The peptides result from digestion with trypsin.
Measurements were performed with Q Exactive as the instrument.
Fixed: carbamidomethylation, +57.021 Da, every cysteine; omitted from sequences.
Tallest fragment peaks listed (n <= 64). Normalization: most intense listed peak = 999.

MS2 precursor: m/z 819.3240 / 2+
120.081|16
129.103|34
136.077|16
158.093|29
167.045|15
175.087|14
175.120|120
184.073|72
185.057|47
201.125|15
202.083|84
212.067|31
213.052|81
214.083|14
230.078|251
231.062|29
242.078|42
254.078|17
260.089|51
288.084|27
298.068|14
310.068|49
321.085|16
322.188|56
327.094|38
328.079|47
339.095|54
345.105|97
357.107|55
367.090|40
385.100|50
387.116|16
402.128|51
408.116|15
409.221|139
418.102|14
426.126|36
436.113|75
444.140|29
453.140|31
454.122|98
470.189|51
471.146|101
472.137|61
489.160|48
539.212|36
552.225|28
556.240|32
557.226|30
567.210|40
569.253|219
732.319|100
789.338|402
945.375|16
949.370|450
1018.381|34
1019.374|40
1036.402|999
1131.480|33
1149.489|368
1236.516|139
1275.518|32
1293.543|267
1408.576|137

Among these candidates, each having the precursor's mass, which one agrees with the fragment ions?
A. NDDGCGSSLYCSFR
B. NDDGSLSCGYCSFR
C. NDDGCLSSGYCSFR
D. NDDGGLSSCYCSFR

NDDGSLSCGYCSFR, choice B. Count of matched b and y ions: 11 for A, 16 for B, 12 for C and 11 for D.

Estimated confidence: very strong
Ions assigned:
| m/z | ion |
|---|---|
| 120.081 | imm F |
| 136.077 | imm Y |
| 158.093 | y1-NH3 |
| 175.120 | y1 |
| 201.125 | int(SL) |
| 202.083 | a2 |
| 212.067 | b2-H2O |
| 213.052 | b2-NH3 |
| 230.078 | b2 |
| 231.062 | int(DD) |
| 242.078 | int(DGS-H2O) |
| 260.089 | int(DGS) |
| 288.084 | int(DDG) |
| 322.188 | y2 |
| 327.094 | b3-H2O |
| 328.079 | b3-NH3 |
| 345.105 | b3 |
| 385.100 | b4-NH3 |
| 402.128 | b4 |
| 409.221 | y3 |
| 471.146 | b5-H2O |
| 472.137 | b5-NH3 |
| 489.160 | b5 |
| 552.225 | y4-NH3 |
| 569.253 | y4 |
| 732.319 | y5 |
| 789.338 | y6 |
| 949.370 | y7 |
| 1019.374 | y8-NH3 |
| 1036.402 | y8 |
| 1131.480 | y9-H2O |
| 1149.489 | y9 |
| 1236.516 | y10 |
| 1293.543 | y11 |
| 1408.576 | y12 |